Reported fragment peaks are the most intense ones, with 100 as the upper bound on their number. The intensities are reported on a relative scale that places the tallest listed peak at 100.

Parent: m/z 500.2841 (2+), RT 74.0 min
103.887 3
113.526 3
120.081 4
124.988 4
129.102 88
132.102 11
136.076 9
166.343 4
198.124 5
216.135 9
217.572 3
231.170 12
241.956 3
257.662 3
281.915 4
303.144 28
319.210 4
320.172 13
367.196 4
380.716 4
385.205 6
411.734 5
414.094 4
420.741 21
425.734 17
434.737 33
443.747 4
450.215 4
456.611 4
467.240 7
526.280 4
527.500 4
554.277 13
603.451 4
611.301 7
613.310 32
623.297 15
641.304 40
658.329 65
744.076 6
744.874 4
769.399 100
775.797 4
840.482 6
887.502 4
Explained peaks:
b_6	769.399
b_5	641.304
b_7 2+	434.737
a_5	613.310
b_2-NH3	303.144
b_7-H2O 2+	425.734
b_5-H2O	623.297
b_2	320.172
b_4	554.277
y_2	231.170
y_1	132.102
immonium Y	136.076
SK internal	216.135
b_3	467.240
b_6 2+	385.205
SK-H2O internal	198.124
a_4	526.280
b_3-NH3	450.215
immonium F	120.081
Top hit: YRFSSKVL - confident, 99%
Theoretical neutral mass: 998.5549 Da
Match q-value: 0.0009
Source protein: Cullin-1 (CUL1, Q13616)
Protein positions: 126-133
Protein's organism: Homo sapiens
Measured neutral mass: 998.554 Da
Residues whose order the peaks leave open: Y1-R2

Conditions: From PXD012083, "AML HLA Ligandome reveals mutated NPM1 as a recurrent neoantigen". The sample was taken from Homo sapiens. The study profiles HLA class I and class II (HLA-DR) ligandomes of primary acute myeloid leukemia tumor samples and two AML cell lines to look for endogenous neoantigens from recurrent shared mutations such as NPM1. Thirteen patient PBMC samples were each measured three times with complementary acquisition methods on an Orbitrap Elite, and the cell lines were measured on a Fusion Lumos. Recorded for this sample: material: peripheral blood mononuclear cells; clinical group: acute myeloid leukemia; extract: HLA-bound peptides (immunoprecipitation). The analysis was done without digesting the sample with a protease. Fragmentation type: HCD.